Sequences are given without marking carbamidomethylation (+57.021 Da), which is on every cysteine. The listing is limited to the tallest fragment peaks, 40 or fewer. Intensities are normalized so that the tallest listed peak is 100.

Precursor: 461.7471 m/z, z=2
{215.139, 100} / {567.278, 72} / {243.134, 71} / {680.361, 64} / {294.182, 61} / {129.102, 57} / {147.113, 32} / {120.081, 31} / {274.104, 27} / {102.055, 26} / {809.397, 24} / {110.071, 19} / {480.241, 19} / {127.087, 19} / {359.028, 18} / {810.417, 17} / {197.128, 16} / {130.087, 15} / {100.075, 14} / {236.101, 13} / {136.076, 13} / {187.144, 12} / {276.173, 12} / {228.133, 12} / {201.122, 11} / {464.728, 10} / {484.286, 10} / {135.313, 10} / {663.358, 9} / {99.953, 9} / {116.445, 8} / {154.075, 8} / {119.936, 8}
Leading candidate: LEISGEFK
Match confidence: 99%
Formula: C42H67N9O14
Theoretical neutral mass: 921.4807 Da
Precursor error: -1.2 ppm
Intensity explained: 74%
Bond coverage: 6 of 7
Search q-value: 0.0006
Measured neutral mass: 921.480 Da
Peak labels:
- 102.055: Imm-E
- 120.081: Imm-F
- 129.102: y1-H2O
- 130.087: y1-NH3
- 147.113: y1
- 201.122: internal IS
- 215.139: a2
- 243.134: b2
- 274.104: internal SGE
- 276.173: y2-H2O
- 294.182: y2
- 480.241: y4
- 567.278: y5
- 680.361: y6
- 809.397: y7

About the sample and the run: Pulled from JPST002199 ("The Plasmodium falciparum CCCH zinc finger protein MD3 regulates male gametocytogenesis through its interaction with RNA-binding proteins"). BioID proximity labelling in gametocytes, streptavidin enrichment of biotinylated proteins, then LC-MS/MS proteomics. The sample: organism: Plasmodium falciparum. Proteolytic enzyme: trypsin. MS/MS fragmentation: HCD.